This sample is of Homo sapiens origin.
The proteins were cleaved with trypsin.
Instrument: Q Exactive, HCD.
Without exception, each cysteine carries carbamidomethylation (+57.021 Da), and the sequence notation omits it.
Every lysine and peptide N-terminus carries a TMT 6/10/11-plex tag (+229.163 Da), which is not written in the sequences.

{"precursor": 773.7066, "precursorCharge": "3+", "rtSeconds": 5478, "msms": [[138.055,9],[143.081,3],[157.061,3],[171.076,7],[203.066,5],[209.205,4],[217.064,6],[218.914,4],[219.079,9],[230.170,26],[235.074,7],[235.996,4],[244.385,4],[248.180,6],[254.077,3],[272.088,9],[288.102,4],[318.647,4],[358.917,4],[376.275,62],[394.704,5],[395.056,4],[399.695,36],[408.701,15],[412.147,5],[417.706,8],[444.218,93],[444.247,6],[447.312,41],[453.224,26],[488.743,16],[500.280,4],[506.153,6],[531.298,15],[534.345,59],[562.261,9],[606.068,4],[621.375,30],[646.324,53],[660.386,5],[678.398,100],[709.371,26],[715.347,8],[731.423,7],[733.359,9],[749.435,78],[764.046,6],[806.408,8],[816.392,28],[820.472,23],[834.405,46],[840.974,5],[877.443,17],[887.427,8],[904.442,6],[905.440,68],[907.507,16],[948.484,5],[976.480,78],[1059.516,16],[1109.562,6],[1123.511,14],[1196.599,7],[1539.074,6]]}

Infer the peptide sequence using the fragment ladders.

Precursor m/z = 773.7066, charge = 3+, neutral mass = 2318.098 Da.

y series, C-terminal residue first, counted from water plus a proton (19.018):
y1 376.275: +357.257 = K(+229.16)
y2 447.312: +71.037 = A
y3 534.345: +87.033 = S
y4 621.375: +87.030 = S
y5 678.398: +57.023 = G
y6 749.435: +71.037 = A
y7 820.472: +71.037 = A
y8 907.507: +87.035 = S
y10 1109.562: +202.055 = possibly D + S (order not shown)
y11 1196.599: +87.037 = S
What remains between the final y ion and the whole peptide (MH+)? 1122.51 = unidentified residues

b series, N-terminal end first, starting from the mass of a proton (1.007):
b? 531.298: +530.291 = unidentified residues
b? 646.324: +115.026 = D
b? 733.359: +87.035 = S
b? 834.405: +101.046 = T
b? 905.440: +71.035 = A
b? 976.480: +71.040 = A
b? 1123.511: +147.031 = M(+15.99)

Result: (530.291 Da)DSTAAM(ox)S(202.055 Da)SAAGSSAK, incomplete where a mass is shown.

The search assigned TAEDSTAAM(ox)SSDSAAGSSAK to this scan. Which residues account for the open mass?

(tmt)-TAE accounts for the 530.291 gap (calc. 530.290).
SD accounts for the 202.055 gap (calc. 202.059).
The peptide's calculated mass is 2318.095 Da.

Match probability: 0.99
Assigned peaks: 143.081 (int(AA)) | 203.066 (int(DS)) | 217.064 (int(M(ox)S-H2O)) | 219.079 (int(AM(ox))) | 230.170 (whole tag) | 235.074 (int(M(ox)S)) | 376.275 (y1) | 447.312 (y2) | 531.298 (b3) | 534.345 (y3) | 621.375 (y4) | 646.324 (b4) | 660.386 (y5-H2O) | 678.398 (y5) | 715.347 (b5-H2O) | 731.423 (y6-H2O) | 733.359 (b5) | 749.435 (y6) | 806.408 (a6) | 816.392 (b6-H2O) | 820.472 (y7) | 834.405 (b6) | 877.443 (a7) | 887.427 (b7-H2O) | 905.440 (b7) | 907.507 (y8) | 948.484 (a8) | 976.480 (b8) | 1059.516 (b9-CH4SO) | 1109.562 (y10) | 1123.511 (b9) | 1196.599 (y11)